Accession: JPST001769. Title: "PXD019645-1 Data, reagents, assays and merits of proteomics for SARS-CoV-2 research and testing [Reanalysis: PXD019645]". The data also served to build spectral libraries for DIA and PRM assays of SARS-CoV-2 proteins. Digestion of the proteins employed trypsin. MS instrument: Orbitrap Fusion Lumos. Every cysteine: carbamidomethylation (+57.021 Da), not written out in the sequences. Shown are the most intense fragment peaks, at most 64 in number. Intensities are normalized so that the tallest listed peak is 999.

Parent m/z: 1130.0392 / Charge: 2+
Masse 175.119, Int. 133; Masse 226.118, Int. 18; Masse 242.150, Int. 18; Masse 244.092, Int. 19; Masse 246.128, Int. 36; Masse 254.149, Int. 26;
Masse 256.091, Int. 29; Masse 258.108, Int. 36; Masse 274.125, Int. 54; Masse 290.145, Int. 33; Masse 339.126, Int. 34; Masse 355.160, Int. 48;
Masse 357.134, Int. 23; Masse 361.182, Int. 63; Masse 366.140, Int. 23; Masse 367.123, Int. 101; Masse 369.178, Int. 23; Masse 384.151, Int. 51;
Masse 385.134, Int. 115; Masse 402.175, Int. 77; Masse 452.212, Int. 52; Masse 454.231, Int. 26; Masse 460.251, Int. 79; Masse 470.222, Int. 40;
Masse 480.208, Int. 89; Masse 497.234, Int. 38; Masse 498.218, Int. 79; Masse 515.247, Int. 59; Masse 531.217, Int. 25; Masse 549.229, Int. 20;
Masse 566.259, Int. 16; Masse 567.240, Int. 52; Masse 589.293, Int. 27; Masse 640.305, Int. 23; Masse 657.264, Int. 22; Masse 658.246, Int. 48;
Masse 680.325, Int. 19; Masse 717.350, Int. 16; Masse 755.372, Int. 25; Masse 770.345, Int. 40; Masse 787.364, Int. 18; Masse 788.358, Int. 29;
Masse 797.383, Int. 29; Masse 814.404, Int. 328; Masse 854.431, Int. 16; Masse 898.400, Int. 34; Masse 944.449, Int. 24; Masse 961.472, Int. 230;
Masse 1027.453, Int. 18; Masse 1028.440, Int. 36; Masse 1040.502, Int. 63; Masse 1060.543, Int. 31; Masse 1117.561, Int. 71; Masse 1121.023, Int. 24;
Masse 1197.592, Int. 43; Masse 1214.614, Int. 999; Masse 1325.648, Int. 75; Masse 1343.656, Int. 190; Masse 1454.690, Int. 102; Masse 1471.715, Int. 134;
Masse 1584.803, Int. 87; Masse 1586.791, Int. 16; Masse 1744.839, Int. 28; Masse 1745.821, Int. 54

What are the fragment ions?
175.119: y1; 226.118: int(PQ); 242.150: int(LQ); 244.092: b2; 254.149: int(PGV); 258.108: int(QE); 290.145: y2; 355.160: int(QEP); 361.182: y3; 384.151: b4-H2O; 385.134: b4-NH3; 454.231: int(PQEV); 460.251: y4; 497.234: b5-H2O; 498.218: b5-NH3; 515.247: b5; 589.293: y5; 657.264: b6-H2O; 658.246: b6-NH3; 717.350: y6; 770.345: b7-H2O; 788.358: b7; 797.383: y7-NH3; 814.404: y7; 898.400: b8-H2O; 944.449: y8-NH3; 961.472: y8; 1027.453: b9-H2O; 1028.440: b9-NH3; 1060.543: y9; 1117.561: y10; 1121.023: prec-H2O++; 1197.592: y11-NH3; 1214.614: y11; 1325.648: y12-H2O; 1343.656: y12; 1454.690: y13-NH3; 1471.715: y13; 1584.803: y14; 1744.839: y15

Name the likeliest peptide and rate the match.
QDGTLCLQEPGVFPQEVADR
Confidence: secure, 99%

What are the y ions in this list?
y1, y2, y3, y4, y5, y6, y7, y8, y9, y10, y11, y12, y13, y14 and y15.

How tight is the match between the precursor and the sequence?
The calculated m/z comes out at 1130.0391, for an error of 0.0 ppm.